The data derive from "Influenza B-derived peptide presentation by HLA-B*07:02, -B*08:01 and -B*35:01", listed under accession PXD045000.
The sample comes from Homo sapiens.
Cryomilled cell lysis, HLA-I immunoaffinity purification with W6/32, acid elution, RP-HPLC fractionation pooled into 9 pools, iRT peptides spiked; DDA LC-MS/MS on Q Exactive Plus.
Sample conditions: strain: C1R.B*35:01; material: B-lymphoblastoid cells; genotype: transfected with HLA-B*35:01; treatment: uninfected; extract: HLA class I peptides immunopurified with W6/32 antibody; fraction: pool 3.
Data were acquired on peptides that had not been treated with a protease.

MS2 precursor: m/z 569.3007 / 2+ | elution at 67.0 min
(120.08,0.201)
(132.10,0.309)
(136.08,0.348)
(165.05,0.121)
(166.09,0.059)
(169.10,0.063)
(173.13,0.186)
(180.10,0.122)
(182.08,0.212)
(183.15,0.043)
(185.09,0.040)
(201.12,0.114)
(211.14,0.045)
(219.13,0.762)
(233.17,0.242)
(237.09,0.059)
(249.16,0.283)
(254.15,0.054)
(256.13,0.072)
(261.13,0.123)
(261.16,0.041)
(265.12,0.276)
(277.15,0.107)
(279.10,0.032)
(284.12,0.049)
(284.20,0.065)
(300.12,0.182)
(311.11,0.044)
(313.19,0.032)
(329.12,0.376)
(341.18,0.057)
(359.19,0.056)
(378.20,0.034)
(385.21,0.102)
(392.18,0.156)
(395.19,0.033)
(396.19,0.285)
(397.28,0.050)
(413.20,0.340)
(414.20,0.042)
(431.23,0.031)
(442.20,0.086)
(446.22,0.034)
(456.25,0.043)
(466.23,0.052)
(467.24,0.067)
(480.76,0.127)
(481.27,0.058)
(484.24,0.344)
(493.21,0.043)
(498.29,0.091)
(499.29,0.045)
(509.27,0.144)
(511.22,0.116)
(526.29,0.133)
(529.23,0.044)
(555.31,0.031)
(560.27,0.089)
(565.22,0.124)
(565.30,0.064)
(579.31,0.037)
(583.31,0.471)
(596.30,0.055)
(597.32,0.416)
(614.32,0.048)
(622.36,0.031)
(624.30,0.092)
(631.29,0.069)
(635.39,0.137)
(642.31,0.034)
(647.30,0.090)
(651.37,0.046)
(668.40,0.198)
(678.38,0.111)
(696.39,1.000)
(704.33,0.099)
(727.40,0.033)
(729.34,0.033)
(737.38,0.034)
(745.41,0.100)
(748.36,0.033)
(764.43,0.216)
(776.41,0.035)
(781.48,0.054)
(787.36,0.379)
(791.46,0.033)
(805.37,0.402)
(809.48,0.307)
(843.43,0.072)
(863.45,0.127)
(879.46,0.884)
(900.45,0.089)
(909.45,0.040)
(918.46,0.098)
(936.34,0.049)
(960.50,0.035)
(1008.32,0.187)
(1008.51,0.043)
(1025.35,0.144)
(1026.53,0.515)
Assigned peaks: {"y1": 182.08, "y2": 329.12, "y3": 442.20, "b2": 211.14, "b4": 413.20, "b5": 526.29, "b6": 597.32, "b7": 696.39, "b8": 809.48, "y2-64": 265.12, "y2-18": 311.11, "y3-64": 378.20, "y8-64": 863.45, "y8-18": 909.45, "y9-64": 960.50, "b4-18": 395.19, "b6-18": 579.31, "b7-18": 678.38, "b8-18": 791.46, "a2": 183.15, "a4": 385.21, "a5": 498.29, "a7": 668.40, "a8": 781.48, "IAV internal": 284.20, "PSD internal": 300.12, "IAVI internal": 397.28, "AVIM[Oxidation] internal": 431.23, "PSDIA internal": 484.24, "PSDIAV internal": 583.31, "imm Y": 136.08}
Peptide matches:
  LPSDIAVIM[Oxidation]Y 0.99
PTMs: oxidation on M9 | Molecular formula: C52H84N10O16S | Matched intensity: 39% | Backbone bonds with an ion: 7 of 9 | From protein: Fatty acid CoA ligase Acsl3 (ACSL3, O95573)